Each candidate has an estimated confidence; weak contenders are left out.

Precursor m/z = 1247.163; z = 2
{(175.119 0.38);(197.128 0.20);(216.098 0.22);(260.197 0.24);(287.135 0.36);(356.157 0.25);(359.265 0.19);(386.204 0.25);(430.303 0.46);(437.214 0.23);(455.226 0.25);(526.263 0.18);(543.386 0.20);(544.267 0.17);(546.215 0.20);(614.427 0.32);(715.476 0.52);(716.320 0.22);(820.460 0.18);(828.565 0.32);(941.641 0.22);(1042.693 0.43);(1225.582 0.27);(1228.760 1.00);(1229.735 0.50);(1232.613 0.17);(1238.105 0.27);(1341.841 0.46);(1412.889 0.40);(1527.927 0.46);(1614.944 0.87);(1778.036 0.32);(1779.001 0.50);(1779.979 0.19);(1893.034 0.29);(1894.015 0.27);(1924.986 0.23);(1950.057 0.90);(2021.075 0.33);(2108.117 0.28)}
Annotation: 260.197 y2, 359.265 y3, 430.303 y4, 543.386 y5, 614.427 y6, 715.476 y7, 828.565 y8, 941.641 y9, 1042.693 y10, 1228.760 y11, 1341.841 y12, 1412.889 y13, 1527.927 y14, 1614.944 y15, 1893.034 y17, 1950.057 y18, 2021.075 y19, 2108.117 y20, 386.204 b5, 544.267 b7, 716.320 b9, 455.226 b6-H2O, 526.263 b7-H2O, 216.098 internal SGA, 287.135 internal GASA
Rank 1: AVSGASAGDYSDAIE(cam)TLLTAIAVIK (confidence 90%)
Modified residues: carbamidomethylation on E15 | Calculated monoisotopic mass: 2492.3010 Da | Cleavages seen: 19 of 24 | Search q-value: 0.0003 | Protein match: Cleavage and polyadenylation specificity factor subunit 7 (CPSF7, Q8N684) | Position in protein: 355-379 | Precursor neutral mass: 2492.311 Da

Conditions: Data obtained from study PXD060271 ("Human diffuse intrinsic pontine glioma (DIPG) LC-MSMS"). The sample is from Homo sapiens. The enzyme used for digestion was trypsin. The mass spectrometer used was Q Exactive HF, with HCD as the fragmentation method.